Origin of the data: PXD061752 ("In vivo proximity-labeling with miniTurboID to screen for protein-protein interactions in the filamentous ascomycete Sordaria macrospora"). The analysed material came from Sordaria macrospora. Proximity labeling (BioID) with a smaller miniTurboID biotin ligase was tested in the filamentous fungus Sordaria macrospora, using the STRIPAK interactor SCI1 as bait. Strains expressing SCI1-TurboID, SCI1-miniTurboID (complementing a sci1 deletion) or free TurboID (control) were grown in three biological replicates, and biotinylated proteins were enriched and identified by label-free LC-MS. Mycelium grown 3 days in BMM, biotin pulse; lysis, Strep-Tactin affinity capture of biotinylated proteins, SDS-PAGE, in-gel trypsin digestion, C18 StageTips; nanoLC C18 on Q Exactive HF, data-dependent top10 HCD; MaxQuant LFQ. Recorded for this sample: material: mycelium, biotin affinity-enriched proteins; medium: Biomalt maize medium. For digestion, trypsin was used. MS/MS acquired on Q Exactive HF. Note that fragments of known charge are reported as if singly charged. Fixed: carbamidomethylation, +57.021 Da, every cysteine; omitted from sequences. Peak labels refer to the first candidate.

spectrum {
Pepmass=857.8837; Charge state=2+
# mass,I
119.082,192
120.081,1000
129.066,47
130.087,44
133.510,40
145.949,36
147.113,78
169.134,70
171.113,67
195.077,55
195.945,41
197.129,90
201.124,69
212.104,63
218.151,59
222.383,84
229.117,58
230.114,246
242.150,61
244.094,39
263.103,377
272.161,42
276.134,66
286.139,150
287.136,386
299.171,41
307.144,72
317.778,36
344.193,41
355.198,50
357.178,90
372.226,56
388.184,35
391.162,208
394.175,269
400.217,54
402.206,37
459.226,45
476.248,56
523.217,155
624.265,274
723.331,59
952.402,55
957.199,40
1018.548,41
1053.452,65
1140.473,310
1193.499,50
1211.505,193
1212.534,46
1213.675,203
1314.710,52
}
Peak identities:
- y1, 147.113
- y2, 307.144
- y3, 394.175
- y4, 523.217
- y5, 624.265
- y6, 723.331
- y8, 952.402
- y9, 1053.452
- y10, 1140.473
- b2, 129.066
- b3, 276.134
- b4, 391.162
- y1-NH3, 130.087
- y11-H2O, 1193.499
- internal VT, 201.124
- internal DL, 229.117
- internal FD, 263.103
- internal LAS, 272.161
- immonium F, 120.081
Peptide matches: {"GAFDLASTNDVTESCK": "almost certain, 99%"}
Mods: only the fixed ones | Formula: C70H111N19O29S | Monoisotopic mass: 1713.7516 Da | Error: +0.7 ppm | Share of listed intensity explained: 54% | Cleavages seen: 12 of 15 | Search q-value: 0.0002 | Protein: Uncharacterized protein (SMACR_05542, A0A8S9A1P9) | Protein positions: 316-331 | Organism: Sordaria macrospora | Measured neutral mass: 1713.753 Da | Stretches of unproven order: G1-A2, L5-A6, N9-D10